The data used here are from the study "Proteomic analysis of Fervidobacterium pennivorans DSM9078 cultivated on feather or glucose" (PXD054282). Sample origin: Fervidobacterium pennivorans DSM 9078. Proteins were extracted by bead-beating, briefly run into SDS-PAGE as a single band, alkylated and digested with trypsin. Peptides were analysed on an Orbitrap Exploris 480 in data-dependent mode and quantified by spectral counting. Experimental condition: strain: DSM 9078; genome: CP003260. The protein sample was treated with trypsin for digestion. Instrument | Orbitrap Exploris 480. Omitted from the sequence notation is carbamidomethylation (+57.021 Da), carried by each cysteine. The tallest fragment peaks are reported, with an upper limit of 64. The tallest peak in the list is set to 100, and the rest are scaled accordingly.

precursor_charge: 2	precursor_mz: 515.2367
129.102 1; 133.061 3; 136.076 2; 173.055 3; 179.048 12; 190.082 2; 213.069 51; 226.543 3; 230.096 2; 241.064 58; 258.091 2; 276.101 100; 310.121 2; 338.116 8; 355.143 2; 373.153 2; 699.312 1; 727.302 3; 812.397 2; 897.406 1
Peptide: ERDYYLGN
Est. probability: 0.70
Other possibilities: other, 0.30
Fragment ions: 133.061 (y_1); 190.082 (y_2); 727.302 (b_5); 897.406 (b_7); 173.055 (y_2-NH3); 699.312 (a_5); 136.076 (immonium Y)